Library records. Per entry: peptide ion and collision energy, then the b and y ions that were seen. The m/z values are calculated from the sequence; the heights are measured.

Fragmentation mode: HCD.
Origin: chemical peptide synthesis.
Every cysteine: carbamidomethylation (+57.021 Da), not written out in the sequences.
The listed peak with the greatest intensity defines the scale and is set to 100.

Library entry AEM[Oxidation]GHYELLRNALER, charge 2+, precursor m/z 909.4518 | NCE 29
175.119 <100> = y(1)
201.087 <2> = b(2)
304.162 <6> = y(2)
348.122 <2> = b(3)
417.246 <4> = y(3)
488.283 <9> = y(4)
492.801 <4> = y(8)++
542.203 <9> = b(5)
602.326 <14> = y(5)
638.854 <6> = y(10)++
701.333 <5> = b(12)++
705.266 <6> = b(6)
707.383 <16> = y(11)++
735.894 <29> = y(12)++
757.875 <7> = b(13)++
758.427 <3> = y(6)
809.412 <46> = y(13)++
822.396 <10> = b(14)++
947.393 <4> = b(8)
984.595 <18> = y(8)
1060.477 <2> = b(9)
1113.637 <2> = y(9)
1276.701 <5> = y(10)
1643.785 <12> = b(14)

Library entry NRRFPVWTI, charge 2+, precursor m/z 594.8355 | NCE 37
132.102 <46> = y(1)
233.150 <100> = y(2)
271.151 <20> = b(2)
385.725 <42> = b(6)++
427.252 <17> = b(3)
478.764 <61> = b(7)++
529.288 <63> = b(8)++
770.442 <20> = b(6)

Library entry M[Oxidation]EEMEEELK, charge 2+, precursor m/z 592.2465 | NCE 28
147.113 <28> = y(1)
260.197 <35> = y(2)
277.085 <44> = b(2)
389.239 <10> = y(3)
389.686 <1> = y(6)++
406.128 <38> = b(3)
518.282 <28> = y(4)
537.168 <6> = b(4)
647.325 <41> = y(5)
666.211 <5> = b(5)
778.365 <69> = y(6)
795.254 <4> = b(6)
907.408 <100> = y(7)
924.296 <6> = b(7)
1036.450 <30> = y(8)

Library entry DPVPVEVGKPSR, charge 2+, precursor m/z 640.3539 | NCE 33
175.119 <3> = y(1)
213.087 <38> = b(2)
262.151 <1> = y(2)
312.155 <27> = b(3)
322.198 <1> = y(6)++
359.204 <11> = y(3)
386.719 <5> = y(7)++
409.208 <2> = b(4)
436.253 <5> = y(8)++
484.780 <100> = y(9)++
487.299 <3> = y(4)
508.277 <1> = b(5)
534.314 <6> = y(10)++
544.320 <19> = y(5)
582.840 <6> = y(11)++
637.319 <1> = b(6)
643.389 <16> = y(6)
736.388 <1> = b(7)
772.431 <20> = y(7)
871.500 <7> = y(8)
968.552 <100> = y(9)
1067.621 <4> = y(10)

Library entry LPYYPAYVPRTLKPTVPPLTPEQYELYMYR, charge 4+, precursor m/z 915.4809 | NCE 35
175.119 <29> = y(1)
211.144 <87> = b(2)
338.182 <17> = y(2)
374.207 <68> = b(3)
469.223 <22> = y(3)
537.271 <37> = b(4)
632.286 <37> = y(4)
696.319 <40> = y(10)++
705.361 <5> = b(6)
745.370 <38> = y(5)
746.842 <12> = y(11)++
868.424 <8> = b(7)
874.413 <45> = y(6)
900.437 <65> = y(14)++
1037.476 <45> = y(7)
1165.535 <37> = y(8)
1294.577 <20> = y(9)
1391.630 <100> = y(10)
1492.678 <20> = y(11)
1605.762 <5> = y(12)
1702.815 <10> = y(13)
1799.867 <5> = y(14)

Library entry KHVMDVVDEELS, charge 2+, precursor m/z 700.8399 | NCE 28
106.050 <5> = y(1)
219.134 <36> = y(2)
266.161 <7> = b(2)
348.177 <2> = y(3)
355.686 <3> = b(6)++
365.230 <11> = b(3)
405.221 <4> = b(7)++
462.734 <21> = b(8)++
496.270 <8> = b(4)
527.255 <40> = b(9)++
591.777 <85> = b(10)++
611.297 <9> = b(5)
648.319 <23> = b(11)++
691.314 <3> = y(6)
710.365 <22> = b(6)
809.434 <41> = b(7)
924.461 <26> = b(8)
1053.503 <34> = b(9)
1182.546 <100> = b(10)

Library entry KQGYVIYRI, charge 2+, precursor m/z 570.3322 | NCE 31
132.102 <1> = y(1)
239.126 <1> = b(4)++
257.161 <8> = b(2)
288.203 <3> = y(2)
314.182 <1> = b(3)
451.266 <10> = y(3)
477.246 <2> = b(4)
504.785 <3> = b(8)++
506.285 <1> = y(8)++
564.350 <16> = y(4)
576.314 <2> = b(5)
663.419 <17> = y(5)
689.398 <2> = b(6)
826.482 <11> = y(6)
883.504 <100> = y(7)
1011.562 <67> = y(8)

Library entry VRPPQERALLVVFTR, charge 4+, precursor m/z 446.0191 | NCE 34
175.119 <29> = y(1)
256.177 <11> = b(2)
261.655 <2> = y(4)++
276.167 <21> = y(2)
353.230 <2> = b(3)
423.235 <80> = y(3)
432.246 <9> = b(7)++
467.764 <13> = b(8)++
522.303 <53> = y(4)
524.307 <66> = b(9)++
580.849 <100> = b(10)++
602.364 <4> = y(10)++
621.372 <8> = y(5)
630.383 <48> = b(11)++
679.917 <3> = b(12)++

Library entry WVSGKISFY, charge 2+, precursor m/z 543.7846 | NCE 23
182.081 <10> = y(1)
286.155 <35> = b(2)
329.150 <4> = y(2)
373.187 <2> = b(3)
416.182 <1> = y(3)
450.745 <1> = y(8)++
453.248 <1> = b(8)++
529.266 <1> = y(4)
558.303 <1> = b(5)
657.361 <1> = y(5)
671.388 <1> = b(6)
714.382 <7> = y(6)
758.420 <3> = b(7)
801.414 <100> = y(7)
900.483 <10> = y(8)
905.488 <4> = b(8)

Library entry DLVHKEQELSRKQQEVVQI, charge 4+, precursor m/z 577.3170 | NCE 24
132.102 <30> = y(1)
229.118 <8> = b(2)
260.160 <10> = y(2)
328.187 <2> = b(3)
425.725 <2> = b(7)++
546.788 <5> = b(9)++
573.976 <7> = b(14)+++
616.990 <11> = b(15)+++
650.013 <66> = b(16)+++
660.360 <4> = y(16)+++
668.354 <5> = b(11)++
683.036 <100> = b(17)+++
725.722 <64> = b(18)+++
860.460 <4> = b(14)++
924.982 <2> = b(15)++
1024.050 <2> = b(17)++

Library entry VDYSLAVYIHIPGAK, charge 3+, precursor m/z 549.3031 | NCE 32
147.113 <7> = y(1)
215.103 <46> = b(2)
218.150 <3> = y(2)
275.171 <5> = y(3)
311.687 <7> = y(6)++
368.229 <5> = y(7)++
372.224 <100> = y(4)
378.166 <4> = b(3)
449.761 <16> = y(8)++
465.198 <2> = b(4)
485.308 <20> = y(5)
499.295 <18> = y(9)++
534.814 <26> = y(10)++
578.282 <1> = b(5)
591.356 <19> = y(11)++
622.367 <29> = y(6)
634.872 <20> = y(12)++
649.319 <4> = b(6)
716.403 <13> = y(13)++
735.451 <22> = y(7)
748.388 <1> = b(7)
773.917 <8> = y(14)++
898.515 <47> = y(8)
997.583 <22> = y(9)
1068.620 <20> = y(10)
1181.704 <3> = y(11)
1268.736 <3> = y(12)